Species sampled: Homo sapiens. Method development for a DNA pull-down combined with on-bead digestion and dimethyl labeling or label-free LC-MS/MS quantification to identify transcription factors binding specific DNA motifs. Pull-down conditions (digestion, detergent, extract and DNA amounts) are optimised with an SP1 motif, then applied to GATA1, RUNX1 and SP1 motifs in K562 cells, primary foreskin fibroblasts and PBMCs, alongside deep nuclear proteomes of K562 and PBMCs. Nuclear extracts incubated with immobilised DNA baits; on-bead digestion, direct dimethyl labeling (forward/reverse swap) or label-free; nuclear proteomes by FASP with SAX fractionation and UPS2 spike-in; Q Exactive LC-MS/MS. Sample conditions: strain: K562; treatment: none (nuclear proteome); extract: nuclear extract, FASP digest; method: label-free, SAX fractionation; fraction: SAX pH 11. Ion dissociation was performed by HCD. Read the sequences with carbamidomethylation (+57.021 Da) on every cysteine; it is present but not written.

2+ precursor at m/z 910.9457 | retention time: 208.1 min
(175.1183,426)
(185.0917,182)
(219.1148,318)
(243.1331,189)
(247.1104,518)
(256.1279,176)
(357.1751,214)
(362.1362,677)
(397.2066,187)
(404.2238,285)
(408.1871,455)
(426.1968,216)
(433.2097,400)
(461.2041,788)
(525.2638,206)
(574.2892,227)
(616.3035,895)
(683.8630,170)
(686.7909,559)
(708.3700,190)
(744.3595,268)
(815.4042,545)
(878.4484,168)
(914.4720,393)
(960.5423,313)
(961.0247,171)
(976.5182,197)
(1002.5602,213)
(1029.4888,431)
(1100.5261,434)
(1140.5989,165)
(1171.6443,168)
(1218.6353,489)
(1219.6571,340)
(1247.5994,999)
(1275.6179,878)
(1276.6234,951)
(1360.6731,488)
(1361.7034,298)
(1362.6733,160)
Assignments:
| m/z | ion |
|---|---|
| 175.1183 | y1 |
| 219.1148 | a2 |
| 247.1104 | b2 |
| 357.1751 | internal ADVA |
| 362.1362 | b3 |
| 397.2066 | b4-64 |
| 404.2238 | y3 |
| 433.2097 | a4 |
| 461.2041 | b4 |
| 574.2892 | b5 |
| 616.3035 | y5 |
| 744.3595 | y6 |
| 815.4042 | y7 |
| 914.4720 | y8 |
| 1029.4888 | y9 |
| 1100.5261 | y10 |
| 1247.5994 | y11 |
| 1360.6731 | y12 |
Candidate: M(+15.99)VDVIFADVAQPDQTR [99%]
Modified residues: oxidation on M1
Elemental formula: C78H125N21O27S
Theoretical neutral mass: 1819.8774 Da
Explained intensity: 55%
Bond coverage: 12 of 15
Protein: rRNA 2'-O-methyltransferase fibrillarin (FBL, P22087)
Protein positions: 229-244
Precursor neutral mass: 1819.877 Da
Residues the ladder does not order: M1-V2, P12-D13, Q14-T15